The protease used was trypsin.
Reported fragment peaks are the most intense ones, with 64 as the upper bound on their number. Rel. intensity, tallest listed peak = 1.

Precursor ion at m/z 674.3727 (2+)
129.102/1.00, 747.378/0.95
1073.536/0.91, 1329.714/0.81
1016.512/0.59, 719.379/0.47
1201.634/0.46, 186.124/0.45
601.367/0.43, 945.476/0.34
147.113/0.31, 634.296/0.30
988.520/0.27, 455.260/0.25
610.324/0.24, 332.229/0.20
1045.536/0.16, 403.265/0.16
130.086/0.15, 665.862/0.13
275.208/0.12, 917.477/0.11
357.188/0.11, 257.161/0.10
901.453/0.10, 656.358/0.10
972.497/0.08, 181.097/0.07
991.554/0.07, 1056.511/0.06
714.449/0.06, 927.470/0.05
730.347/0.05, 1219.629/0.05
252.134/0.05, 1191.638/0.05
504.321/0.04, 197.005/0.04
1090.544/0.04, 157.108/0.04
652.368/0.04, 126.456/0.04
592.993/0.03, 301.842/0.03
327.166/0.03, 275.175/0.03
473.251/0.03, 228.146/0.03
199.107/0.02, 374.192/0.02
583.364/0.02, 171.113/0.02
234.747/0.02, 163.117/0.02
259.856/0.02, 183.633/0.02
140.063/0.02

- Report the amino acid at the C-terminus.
  Lysine, K.

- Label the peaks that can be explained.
  147.113 → y1 +K
275.208 → y2 +K
332.229 → y3 +G
403.265 → y4 +A
504.321 → y5 +T
601.367 → y6 +P
714.449 → y7 +L
991.554 → y9 +YN
1191.638 → y11 +AE
228.146 → b2 +RA
357.188 → b3 +E
634.296 → b5 +YN
747.378 → b6 +L
374.192 → b6 2+
945.476 → b8 +PT
1016.512 → b9 +A
1073.536 → b10 +G
1201.634 → b11 +K
129.102 → y1-H2O
130.086 → y1-NH3
583.364 → y6-H2O
730.347 → b6-NH3
927.470 → b8-H2O
1056.511 → b10-NH3
719.379 → a6
917.477 → a8
988.520 → a9
1045.536 → a10
665.862 → parent-NH3 2+
171.113 → int. PT-CO
181.097 → int. PT-H2O
186.124 → int. GK
199.107 → int. PT
257.161 → int. AGK
327.166 → int. PTAG
455.260 → int. PTAGK

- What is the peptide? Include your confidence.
  RAEYNLPTAGKK (99%)

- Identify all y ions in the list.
  y1, y2, y3, y4, y5, y6, y7, y9 and y11.

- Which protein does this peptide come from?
  Glutamate synthase [NADH] (SMACR_02431, A0A8S8ZNE8), residues 1571 to 1582.

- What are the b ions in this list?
  b2, b3, b5, b6, b8, b9, b10 and b11.